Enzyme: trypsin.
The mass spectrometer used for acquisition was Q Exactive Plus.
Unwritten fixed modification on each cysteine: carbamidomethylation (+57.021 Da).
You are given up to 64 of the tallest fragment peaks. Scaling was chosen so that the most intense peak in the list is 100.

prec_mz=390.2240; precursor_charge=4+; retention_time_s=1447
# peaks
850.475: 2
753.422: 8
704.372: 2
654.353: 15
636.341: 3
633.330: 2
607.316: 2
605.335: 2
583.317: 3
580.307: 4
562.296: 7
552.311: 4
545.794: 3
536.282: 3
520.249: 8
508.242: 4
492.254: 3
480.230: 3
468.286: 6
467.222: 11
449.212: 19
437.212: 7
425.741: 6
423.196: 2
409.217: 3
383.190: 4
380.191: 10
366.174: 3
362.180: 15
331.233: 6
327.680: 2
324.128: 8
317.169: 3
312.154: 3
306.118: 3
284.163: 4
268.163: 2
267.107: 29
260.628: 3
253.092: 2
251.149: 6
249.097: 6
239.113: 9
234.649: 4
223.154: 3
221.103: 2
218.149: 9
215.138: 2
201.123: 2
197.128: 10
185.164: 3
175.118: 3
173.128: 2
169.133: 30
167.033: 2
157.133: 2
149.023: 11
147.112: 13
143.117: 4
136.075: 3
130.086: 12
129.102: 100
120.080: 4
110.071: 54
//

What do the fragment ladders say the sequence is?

Precursor m/z = 390.2240, charge = 4+, neutral mass = 1556.867 Da.

Reading the y ions from the C-terminus, with water plus a proton (19.018) as the start:
y1 147.112: +128.094 = K
y2 218.149: +71.037 = A
y3 331.233: +113.084 = L/I
y4 468.286: +137.053 = H
y5 583.317: +115.031 = D
y6 654.353: +71.036 = A
y7 753.422: +99.069 = V
y8 850.475: +97.053 = P
From: last y ion; to: whole peptide (MH+); difference: 707.40 = an unresolved gap

Here is the b series, read from the N-terminus and starting from a proton (1.007):
b2 267.107: +266.100 = a gap (could be E + H, in either order)
b3 380.191: +113.084 = L/I
b4 467.222: +87.031 = S
b5 580.307: +113.085 = L/I

Across the two ladders, b 580.307 to the complement of y 850.475: 128.10 = K

Reading, N- to C-terminus: [gap 266.100]LSLKPVADHLAK (unresolved stretches are given as masses). Leu and Ile weigh the same, so both are written L.

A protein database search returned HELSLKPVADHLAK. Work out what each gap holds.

266.100: HE, 266.102 by calculation
The whole peptide comes to 1556.867 Da, against 1556.867 measured.

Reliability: near certain
Matched peaks: 110.071 Imm-H; 129.102 y1-H2O+; 130.086 y1-NH3+; 147.112 y1+; 169.133 internal PV-CO; 197.128 internal PV; 201.123 y2-NH3+; 218.149 y2+; 223.154 internal HL-CO; 234.649 y4++; 239.113 a2+; 249.097 b2-H2O+; 251.149 internal HL; 253.092 internal DH; 267.107 b2+; 268.163 internal PVA; 284.163 y8+++; 324.128 internal ADH; 327.680 y6++; 331.233 y3+; 362.180 b3-H2O+; 366.174 internal DHL; 380.191 b3+; 383.190 internal PVAD; 423.196 internal VADH; 425.741 y8++; 437.212 internal ADHL; 449.212 b4-H2O+; 467.222 b4+; 468.286 y4+; 520.249 internal PVADH; 545.794 b10++; 552.311 a5+; 562.296 b5-H2O+; 580.307 b5+; 583.317 y5+; 633.330 internal PVADHL; 636.341 y6-H2O+; 654.353 y6+; 753.422 y7+; 850.475 y8+